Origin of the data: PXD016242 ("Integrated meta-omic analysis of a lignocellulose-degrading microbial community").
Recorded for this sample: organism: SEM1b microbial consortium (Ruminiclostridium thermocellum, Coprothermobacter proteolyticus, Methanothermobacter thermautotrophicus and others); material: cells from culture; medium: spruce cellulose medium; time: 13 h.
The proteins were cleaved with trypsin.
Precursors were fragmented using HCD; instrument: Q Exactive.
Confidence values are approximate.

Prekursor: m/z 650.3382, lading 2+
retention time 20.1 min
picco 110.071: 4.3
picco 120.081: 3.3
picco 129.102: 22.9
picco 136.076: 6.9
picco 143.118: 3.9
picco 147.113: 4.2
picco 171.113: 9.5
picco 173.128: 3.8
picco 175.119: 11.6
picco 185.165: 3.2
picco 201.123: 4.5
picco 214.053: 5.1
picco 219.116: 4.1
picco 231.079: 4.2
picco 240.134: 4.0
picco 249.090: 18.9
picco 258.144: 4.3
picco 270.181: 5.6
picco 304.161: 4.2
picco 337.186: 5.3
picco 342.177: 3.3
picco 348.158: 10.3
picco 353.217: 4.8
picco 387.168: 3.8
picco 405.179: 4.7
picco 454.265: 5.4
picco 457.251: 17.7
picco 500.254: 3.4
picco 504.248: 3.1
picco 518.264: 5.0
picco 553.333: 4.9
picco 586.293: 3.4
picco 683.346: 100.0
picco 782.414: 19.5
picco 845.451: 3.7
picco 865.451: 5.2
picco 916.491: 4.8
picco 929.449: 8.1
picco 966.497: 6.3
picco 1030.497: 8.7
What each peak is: y7 683.346, y8 782.414, internal-TM(ox) 249.090, y5 457.251, y1 175.119, internal-VTM(ox) 348.158, b2 171.113, y10 1030.497, y9 929.449, y10-CH4SO 966.497, b3 270.181, b5-CH4SO 454.265, y9-CH4SO 865.451, b5 518.264, b6-CH4SO 553.333, b4-H2O 353.217, internal-GVTM(ox) 405.179, internal-VT 201.123, internal-GVT 258.144, internal-TM(ox)-H2O 231.079, internal-GVT-H2O 240.134, a2 143.118, internal-VT-CO 173.128, b5-H2O 500.254, y6 586.293, y7++ 342.177
Assignment: IGVTM(ox)VPEGPAGR (prob. 99%)
Elemental formula: C55H94N16O18S
Theoretical neutral mass: 1298.6653 Da
Precursor error: -2.6 ppm
Intensity explained: 78%
Taxon: Acetivibrio thermocellus
Stretches of unproven order: I1-G2, G9-G12